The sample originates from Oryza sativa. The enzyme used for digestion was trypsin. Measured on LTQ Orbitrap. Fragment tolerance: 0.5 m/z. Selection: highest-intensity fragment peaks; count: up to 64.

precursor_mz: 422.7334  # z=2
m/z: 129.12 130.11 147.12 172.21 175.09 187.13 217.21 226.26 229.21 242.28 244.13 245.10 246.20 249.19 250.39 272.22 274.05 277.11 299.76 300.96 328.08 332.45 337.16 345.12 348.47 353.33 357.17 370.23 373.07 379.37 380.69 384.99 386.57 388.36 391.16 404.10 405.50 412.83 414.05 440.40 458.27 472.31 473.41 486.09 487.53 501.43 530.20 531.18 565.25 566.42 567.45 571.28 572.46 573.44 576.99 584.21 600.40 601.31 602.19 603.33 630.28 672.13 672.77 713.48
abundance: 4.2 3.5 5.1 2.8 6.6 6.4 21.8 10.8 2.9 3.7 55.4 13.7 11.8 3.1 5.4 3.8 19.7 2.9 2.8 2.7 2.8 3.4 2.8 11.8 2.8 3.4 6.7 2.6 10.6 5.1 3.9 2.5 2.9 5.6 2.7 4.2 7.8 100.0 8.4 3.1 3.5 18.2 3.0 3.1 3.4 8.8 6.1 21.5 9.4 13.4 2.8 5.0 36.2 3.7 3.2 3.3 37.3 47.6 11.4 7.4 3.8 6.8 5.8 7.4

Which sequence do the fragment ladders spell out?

Precursor m/z 422.7334 at 2+ works out to 843.452 Da neutral mass.

The y series is read from the C-terminus and starts from water plus a proton (19.018):
y1 147.12: +128.10 = K/Q
y2 244.13: +97.01 = P
y4 472.31: +228.18 = a gap that may be D + L/I, or E + V, or M + P, or N + N (this step gives no order)
y5 600.40: +128.09 = K/Q
y6 713.48: +113.08 = L/I
Last y ion to whole peptide (MH+): 130.98 = M

From the N-terminus, the b series, with one proton (1.007) as its origin:
b2 245.10: +244.09 = a gap that may be D + E, or F + P, or L/I + M, or M(+15.99) + P (this step gives no order)
b3 373.07: +127.97 = K/Q
b5 601.31: +228.24 = a gap that may be D + L/I, or E + V, or M + P, or N + N (this step gives no order)
MH+ - H2O - last b ion: 225.14 = a gap that may be K/Q + P (this step gives no order)

Putting the steps together: ML(K/Q)[228.24]P(K/Q). This is not a full sequence. L stands for leucine or isoleucine, which have the same mass.

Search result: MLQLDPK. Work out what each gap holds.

Gap 228.24 -> LD (228.111)
Peptide mass: 843.452 Da (calculated).

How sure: 98%
Fragment matches: {"147.12": "y1", "244.13": "y2", "472.31": "y4", "600.40": "y5", "713.48": "y6", "245.10": "b2", "373.07": "b3", "601.31": "b5", "129.12": "y1-18", "226.26": "y2-18", "217.21": "a2", "345.12": "a3", "473.41": "y4 isotope", "602.19": "b5 isotope"}